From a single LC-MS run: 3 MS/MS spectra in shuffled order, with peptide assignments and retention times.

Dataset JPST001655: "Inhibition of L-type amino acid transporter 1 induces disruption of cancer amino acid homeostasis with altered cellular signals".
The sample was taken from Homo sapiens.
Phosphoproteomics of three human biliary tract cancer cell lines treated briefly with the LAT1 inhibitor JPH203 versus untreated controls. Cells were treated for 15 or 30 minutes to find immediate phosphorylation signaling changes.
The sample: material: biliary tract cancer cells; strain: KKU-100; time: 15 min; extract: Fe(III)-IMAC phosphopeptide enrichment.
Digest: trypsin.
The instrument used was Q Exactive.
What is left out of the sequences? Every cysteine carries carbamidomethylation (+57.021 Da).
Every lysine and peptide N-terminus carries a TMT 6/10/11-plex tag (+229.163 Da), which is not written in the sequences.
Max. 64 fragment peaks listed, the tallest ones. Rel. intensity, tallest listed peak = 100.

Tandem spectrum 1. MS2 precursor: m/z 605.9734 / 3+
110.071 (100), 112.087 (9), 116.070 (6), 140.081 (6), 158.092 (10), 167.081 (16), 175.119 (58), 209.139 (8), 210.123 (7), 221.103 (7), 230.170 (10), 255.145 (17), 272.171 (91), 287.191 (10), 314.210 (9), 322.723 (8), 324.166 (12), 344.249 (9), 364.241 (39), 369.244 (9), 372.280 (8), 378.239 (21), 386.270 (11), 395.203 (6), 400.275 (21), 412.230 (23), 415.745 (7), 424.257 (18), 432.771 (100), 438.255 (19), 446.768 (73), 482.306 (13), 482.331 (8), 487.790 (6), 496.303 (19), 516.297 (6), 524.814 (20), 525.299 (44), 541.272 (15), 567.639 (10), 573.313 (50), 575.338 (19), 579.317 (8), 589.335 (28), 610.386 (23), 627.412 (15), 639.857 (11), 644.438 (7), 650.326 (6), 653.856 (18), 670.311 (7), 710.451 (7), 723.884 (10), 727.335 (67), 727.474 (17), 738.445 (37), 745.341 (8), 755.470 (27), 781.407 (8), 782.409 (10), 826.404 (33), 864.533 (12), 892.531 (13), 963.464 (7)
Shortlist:
#1 RIQQHVGEEAS(ph)PR 0.99
Interpreted peaks: 175.119 (y1), 272.171 (y2), 386.270 (b1), 627.412 (b3), 314.210 (b3 2+), 755.470 (b4), 378.239 (b4 2+), 892.531 (b5), 446.768 (b5 2+), 496.303 (b6 2+), 524.814 (b7 2+), 589.335 (b8 2+), 653.856 (b9 2+), 158.092 (y1-NH3), 255.145 (y2-NH3), 412.230 (y4-H3PO4), 541.272 (y5-H3PO4), 670.311 (y6-H3PO4), 727.335 (y7-H3PO4), 826.404 (y8-H3PO4), 963.464 (y9-H3PO4), 482.331 (b2-NH3), 610.386 (b3-NH3), 738.445 (b4-NH3), 438.255 (b5-NH3 2+), 487.790 (b6-NH3 2+), 516.297 (b7-NH3 2+), 723.884 (b11-H3PO4 2+), 727.474 (a4), 864.533 (a5), 573.313 (prec-H3PO4 3+), 110.071 (imm. H), 112.087 (imm. R-NH3), 230.170 (cleaved tag)
Elution time: 35.6 minutes

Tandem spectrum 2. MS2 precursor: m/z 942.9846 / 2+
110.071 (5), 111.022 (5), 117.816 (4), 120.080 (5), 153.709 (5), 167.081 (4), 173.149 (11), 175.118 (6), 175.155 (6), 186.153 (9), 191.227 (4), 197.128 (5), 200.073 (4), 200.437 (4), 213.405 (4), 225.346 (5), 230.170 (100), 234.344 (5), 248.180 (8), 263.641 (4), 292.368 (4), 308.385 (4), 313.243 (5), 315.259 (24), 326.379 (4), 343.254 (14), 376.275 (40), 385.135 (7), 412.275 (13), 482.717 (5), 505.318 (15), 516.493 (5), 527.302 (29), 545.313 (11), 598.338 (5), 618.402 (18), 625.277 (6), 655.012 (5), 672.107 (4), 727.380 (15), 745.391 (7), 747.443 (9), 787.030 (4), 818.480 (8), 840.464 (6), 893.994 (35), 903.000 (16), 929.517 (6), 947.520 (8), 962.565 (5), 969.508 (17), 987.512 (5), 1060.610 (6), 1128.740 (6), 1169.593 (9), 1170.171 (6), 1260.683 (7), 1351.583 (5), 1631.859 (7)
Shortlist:
#1 IS(ph)DAELEAELEK 0.99
Interpreted peaks: 376.275 (y1), 505.318 (y2), 618.402 (y3), 747.443 (y4), 818.480 (y5), 947.520 (y6), 1060.610 (y7), 1260.683 (y9), 343.254 (b1), 625.277 (b3), 929.517 (y6-H2O), 412.275 (b2-H3PO4), 527.302 (b3-H3PO4), 598.338 (b4-H3PO4), 727.380 (b5-H3PO4), 840.464 (b6-H3PO4), 969.508 (b7-H3PO4), 1169.593 (b9-H3PO4), 315.259 (a1), 893.994 (prec-H3PO4 2+), 230.170 (cleaved tag)
Elution time: 87.5 minutes

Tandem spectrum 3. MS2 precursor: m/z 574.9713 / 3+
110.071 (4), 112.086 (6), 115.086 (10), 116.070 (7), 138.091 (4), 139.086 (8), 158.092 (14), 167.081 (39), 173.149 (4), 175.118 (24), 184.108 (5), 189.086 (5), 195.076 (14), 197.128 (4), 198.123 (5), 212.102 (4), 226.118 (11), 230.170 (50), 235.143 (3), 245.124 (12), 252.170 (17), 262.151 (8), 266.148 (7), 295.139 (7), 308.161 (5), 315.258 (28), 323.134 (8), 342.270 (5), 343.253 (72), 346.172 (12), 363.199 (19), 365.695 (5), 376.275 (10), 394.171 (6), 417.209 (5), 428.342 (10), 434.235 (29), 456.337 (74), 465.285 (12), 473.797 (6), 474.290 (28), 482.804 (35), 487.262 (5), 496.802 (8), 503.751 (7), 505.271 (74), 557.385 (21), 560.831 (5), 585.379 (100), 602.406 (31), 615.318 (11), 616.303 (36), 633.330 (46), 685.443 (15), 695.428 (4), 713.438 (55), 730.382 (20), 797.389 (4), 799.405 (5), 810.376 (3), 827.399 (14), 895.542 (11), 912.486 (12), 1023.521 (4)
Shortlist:
#1 IIEQLS(ph)PQAATSR 0.99
Interpreted peaks: 175.118 (y1), 262.151 (y2), 363.199 (y3), 434.235 (y4), 505.271 (y5), 633.330 (y6), 730.382 (y7), 365.695 (y7 2+), 343.253 (b1), 456.337 (b2), 585.379 (b3), 713.438 (b4), 158.092 (y1-NH3), 245.124 (y2-NH3), 346.172 (y3-NH3), 417.209 (y4-NH3), 487.262 (y5-H2O), 615.318 (y6-H2O), 616.303 (y6-NH3), 308.161 (y6-H2O 2+), 799.405 (y8-H3PO4), 912.486 (y9-H3PO4), 695.428 (b4-H2O), 895.542 (b6-H3PO4), 315.258 (a1), 428.342 (a2), 557.385 (a3), 685.443 (a4), 189.086 (int(TS)), 198.123 (int(PQ-CO)), 226.118 (int(PQ)), 112.086 (imm. R-NH3), 230.170 (cleaved tag)
Elution time: 68.3 minutes